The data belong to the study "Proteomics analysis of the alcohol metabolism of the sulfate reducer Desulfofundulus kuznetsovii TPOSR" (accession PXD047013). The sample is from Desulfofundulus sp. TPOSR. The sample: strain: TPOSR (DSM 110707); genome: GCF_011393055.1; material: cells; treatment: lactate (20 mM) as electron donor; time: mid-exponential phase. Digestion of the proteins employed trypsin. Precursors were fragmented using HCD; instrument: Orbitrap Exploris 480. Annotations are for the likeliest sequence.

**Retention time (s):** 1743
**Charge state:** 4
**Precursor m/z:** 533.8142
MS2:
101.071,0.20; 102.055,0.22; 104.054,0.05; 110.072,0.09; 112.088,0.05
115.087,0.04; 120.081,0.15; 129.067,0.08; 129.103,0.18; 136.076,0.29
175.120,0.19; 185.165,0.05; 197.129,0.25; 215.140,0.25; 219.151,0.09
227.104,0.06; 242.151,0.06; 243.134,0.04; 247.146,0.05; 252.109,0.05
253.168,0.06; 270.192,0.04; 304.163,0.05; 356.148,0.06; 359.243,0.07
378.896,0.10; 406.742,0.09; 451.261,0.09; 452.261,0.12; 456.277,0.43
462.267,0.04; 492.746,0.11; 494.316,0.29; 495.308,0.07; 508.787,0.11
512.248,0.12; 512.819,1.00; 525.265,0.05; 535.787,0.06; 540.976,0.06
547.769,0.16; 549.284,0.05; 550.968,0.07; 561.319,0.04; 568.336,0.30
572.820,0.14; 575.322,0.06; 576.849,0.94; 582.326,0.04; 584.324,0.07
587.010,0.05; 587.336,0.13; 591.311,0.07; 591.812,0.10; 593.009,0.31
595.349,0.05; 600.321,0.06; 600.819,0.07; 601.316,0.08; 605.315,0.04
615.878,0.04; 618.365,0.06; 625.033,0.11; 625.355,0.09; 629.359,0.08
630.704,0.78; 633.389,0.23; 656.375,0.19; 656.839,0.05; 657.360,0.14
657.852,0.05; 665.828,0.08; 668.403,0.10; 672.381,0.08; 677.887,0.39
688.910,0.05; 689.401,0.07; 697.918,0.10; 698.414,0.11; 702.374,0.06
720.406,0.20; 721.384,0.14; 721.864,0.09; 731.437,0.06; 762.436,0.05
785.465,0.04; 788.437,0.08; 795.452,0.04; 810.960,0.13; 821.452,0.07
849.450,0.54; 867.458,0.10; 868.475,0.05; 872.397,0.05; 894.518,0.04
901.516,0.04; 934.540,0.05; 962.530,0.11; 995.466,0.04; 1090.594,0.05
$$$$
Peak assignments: 101.07 imm Q, 102.06 a1, 112.09 imm R-NH3, 175.12 y1, 215.14 a2, 227.10 internal PE, 242.15 internal LQ, 243.13 b2, 270.19 internal LR, 356.15 internal PEE, 359.24 y3, 406.74 y7++, 456.28 y8++, 494.32 b4-H2O, 512.25 internal RPEE, 512.82 y9++, 540.98 y14+++, 568.34 y10-NH3++, 576.85 y10++, 593.01 y15+++, 630.70 y16+++, 633.39 y11++, 656.38 y6, 668.40 y17+++, 688.91 y12-H2O++, 689.40 y12-NH3++, 697.92 y12++, 698.41 y12++ M+1, 720.41 b6-H2O, 721.38 b6-NH3, 762.44 y13++, 795.45 y7-NH3, 810.96 y14++, 849.45 b7-H2O, 867.46 b7, 894.52 y8-NH3, 962.53 b8-H2O, 1090.59 b9-H2O
Rank 1: EILRPEELQLVRPAEIAR [0.99]
Mods: none | Calculated mass: 2131.2113 Da | Intensity explained: 60% | Bond coverage: 14 of 17 | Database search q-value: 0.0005 | Protein: ATP-dependent helicase/nuclease subunit A (addA, A0A1M6H9V7) | Location: 1166-1183 | Neutral mass: 2131.228 Da | Order not shown by the fragments: P13-E15, I16-A17